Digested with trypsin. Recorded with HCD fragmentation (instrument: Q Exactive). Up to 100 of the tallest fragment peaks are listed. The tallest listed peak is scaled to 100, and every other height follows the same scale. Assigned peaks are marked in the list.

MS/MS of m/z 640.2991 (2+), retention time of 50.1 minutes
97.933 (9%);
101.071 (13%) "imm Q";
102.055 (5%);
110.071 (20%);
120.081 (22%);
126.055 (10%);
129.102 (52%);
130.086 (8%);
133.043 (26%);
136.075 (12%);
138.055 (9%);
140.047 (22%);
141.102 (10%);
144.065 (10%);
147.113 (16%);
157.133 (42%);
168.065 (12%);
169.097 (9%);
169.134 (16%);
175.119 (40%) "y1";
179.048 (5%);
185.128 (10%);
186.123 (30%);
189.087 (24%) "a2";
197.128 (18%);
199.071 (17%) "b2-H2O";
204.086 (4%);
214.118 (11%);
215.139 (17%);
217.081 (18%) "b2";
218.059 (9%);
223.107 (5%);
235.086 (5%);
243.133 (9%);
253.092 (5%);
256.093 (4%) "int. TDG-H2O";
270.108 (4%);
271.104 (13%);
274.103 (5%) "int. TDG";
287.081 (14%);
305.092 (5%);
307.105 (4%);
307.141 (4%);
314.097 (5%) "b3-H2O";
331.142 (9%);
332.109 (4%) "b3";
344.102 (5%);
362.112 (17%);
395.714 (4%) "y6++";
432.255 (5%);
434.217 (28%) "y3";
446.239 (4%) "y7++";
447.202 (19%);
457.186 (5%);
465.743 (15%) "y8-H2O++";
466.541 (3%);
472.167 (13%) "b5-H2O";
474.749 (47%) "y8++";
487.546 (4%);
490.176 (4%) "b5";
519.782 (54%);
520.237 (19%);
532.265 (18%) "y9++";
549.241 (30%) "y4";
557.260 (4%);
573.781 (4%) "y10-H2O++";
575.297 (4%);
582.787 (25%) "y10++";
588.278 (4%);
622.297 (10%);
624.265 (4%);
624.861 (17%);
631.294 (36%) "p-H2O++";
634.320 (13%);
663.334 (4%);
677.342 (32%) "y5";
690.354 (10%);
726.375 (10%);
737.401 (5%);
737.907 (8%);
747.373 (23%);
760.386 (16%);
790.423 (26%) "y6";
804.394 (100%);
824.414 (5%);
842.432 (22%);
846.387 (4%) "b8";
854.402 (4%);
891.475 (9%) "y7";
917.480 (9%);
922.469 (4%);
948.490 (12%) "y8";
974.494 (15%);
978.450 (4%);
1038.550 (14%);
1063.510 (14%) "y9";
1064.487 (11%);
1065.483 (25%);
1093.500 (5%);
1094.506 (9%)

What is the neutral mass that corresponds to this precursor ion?
By the relation M = (m/z − 1.00728) × 2, M is 1278.584 Da.

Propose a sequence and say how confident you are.
DTDGTLKDMQR
Probability: 99%
Next best: none found

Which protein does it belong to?
Alpha actinin (NEMVEDRAFT_v1g206855, A7S4X0), residues 297 to 307 (shared; other genes: 1).

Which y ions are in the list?
y1, y3, y4, y5, y6, y7, y8, y9 and y10.

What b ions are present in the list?
b2, b3, b5 and b8.

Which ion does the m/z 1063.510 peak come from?
The peak at m/z 1063.510 is y9: the last 9 residues (DGTLKDMQR), charge 1+.